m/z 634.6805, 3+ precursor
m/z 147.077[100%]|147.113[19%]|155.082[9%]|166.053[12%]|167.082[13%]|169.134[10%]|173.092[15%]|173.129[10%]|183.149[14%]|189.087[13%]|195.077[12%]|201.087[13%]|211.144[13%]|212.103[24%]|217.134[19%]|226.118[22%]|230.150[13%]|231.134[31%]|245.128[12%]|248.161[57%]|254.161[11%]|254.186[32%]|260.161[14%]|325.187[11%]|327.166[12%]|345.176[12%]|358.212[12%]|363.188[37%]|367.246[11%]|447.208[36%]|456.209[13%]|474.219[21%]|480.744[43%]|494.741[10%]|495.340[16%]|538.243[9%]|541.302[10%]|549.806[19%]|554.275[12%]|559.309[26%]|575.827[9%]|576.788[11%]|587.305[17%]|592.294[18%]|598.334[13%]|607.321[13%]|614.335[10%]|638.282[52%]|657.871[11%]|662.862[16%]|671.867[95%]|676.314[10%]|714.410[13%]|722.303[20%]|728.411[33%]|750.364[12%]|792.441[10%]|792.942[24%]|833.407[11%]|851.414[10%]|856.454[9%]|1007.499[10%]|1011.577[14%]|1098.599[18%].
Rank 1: RPLKPQYQSPFLQTAQ
P(correct): 0.99
Modified residues: none; Chemical formula: C87H136N24O24; Precursor mass error: +2.0 ppm; Matched intensity: 30%; Cleavages seen: 10 of 15; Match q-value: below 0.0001; Protein's organism: Mus musculus; Residues the ladder does not order: R1-P2, P5-Q8, T14-A15
Identified fragments:
m/z 147.077[100%] y1|147.113[19%] ?|155.082[9%] ?|166.053[12%] ?|167.082[13%] ?|169.134[10%] ?|173.092[15%] ?|173.129[10%] ?|183.149[14%] ?|189.087[13%] ?|195.077[12%] ?|201.087[13%] y2-17|211.144[13%] ?|212.103[24%] ?|217.134[19%] ?|226.118[22%] ?|230.150[13%] ?|231.134[31%] ?|245.128[12%] ?|248.161[57%] ?|254.161[11%] b2|254.186[32%] ?|260.161[14%] ?|325.187[11%] ?|327.166[12%] ?|345.176[12%] ?|358.212[12%] int. PFL|363.188[37%] ?|367.246[11%] b3|447.208[36%] ?|456.209[13%] ?|474.219[21%] ?|480.744[43%] ?|494.741[10%] ?|495.340[16%] b4|538.243[9%] ?|541.302[10%] ?|549.806[19%] b9^2|554.275[12%] ?|559.309[26%] ?|575.827[9%] ?|576.788[11%] ?|587.305[17%] ?|592.294[18%] ?|598.334[13%] b10^2|607.321[13%] ?|614.335[10%] ?|638.282[52%] ?|657.871[11%] ?|662.862[16%] b11-18^2|671.867[95%] b11^2|676.314[10%] ?|714.410[13%] ?|722.303[20%] ?|728.411[33%] b12^2|750.364[12%] ?|792.441[10%] b13^2|792.942[24%] ?|833.407[11%] ?|851.414[10%] ?|856.454[9%] ?|1007.499[10%] ?|1011.577[14%] b8|1098.599[18%] b9.

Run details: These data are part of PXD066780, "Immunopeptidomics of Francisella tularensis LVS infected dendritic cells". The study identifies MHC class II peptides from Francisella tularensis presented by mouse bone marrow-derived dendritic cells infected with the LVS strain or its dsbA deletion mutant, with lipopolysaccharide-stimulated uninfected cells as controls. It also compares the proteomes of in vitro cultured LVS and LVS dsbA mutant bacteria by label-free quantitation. The experiment did not involve protease digestion of the sample. Instrument used: Q Exactive.